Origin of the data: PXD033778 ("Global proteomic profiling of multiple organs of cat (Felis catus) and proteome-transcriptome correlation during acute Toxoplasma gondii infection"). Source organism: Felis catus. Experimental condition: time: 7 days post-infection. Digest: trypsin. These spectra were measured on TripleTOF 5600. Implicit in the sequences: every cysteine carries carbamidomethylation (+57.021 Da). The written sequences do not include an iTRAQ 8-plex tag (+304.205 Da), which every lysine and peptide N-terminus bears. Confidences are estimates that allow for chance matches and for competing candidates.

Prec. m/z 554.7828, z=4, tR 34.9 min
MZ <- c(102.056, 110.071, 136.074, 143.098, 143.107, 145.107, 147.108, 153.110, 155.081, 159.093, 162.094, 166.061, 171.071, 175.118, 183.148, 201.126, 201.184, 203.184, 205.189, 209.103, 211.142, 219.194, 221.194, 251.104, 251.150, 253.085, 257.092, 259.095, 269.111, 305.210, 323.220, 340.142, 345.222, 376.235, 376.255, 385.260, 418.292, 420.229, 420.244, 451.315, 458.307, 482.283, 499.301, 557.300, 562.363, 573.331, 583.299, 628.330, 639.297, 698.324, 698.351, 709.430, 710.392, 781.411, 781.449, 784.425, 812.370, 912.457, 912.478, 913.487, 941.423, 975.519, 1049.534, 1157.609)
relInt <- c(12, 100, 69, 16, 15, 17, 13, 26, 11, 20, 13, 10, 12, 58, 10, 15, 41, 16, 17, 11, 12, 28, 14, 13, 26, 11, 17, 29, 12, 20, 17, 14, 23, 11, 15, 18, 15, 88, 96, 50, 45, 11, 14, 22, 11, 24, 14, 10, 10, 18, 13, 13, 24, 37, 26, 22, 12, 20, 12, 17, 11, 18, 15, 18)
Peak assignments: {"175.12": "y1+", "345.22": "y3+", "458.31": "y4+", "573.33": "y5+", "710.39": "y6+", "912.48": "y8+", "1049.53": "y9+", "420.24": "b1+", "583.30": "b2+", "698.32": "b3+", "812.37": "b4+", "941.42": "b5+", "340.14": "HMA internal", "102.06": "E immonium", "110.07": "H immonium", "136.07": "Y immonium", "305.21": "cleaved tag"}
Best candidate: DYDNELLHMAHDLAVR
Posterior probability: 0.99
Elemental formula: C89[13C]7H150N27[15N]O30S | Calculated mass: 2215.0999 Da | Precursor error: +1.0 ppm | Species: Felis catus | Measured neutral mass: 2215.102 Da | Residues the ladder does not order: M9-A10, A14-V15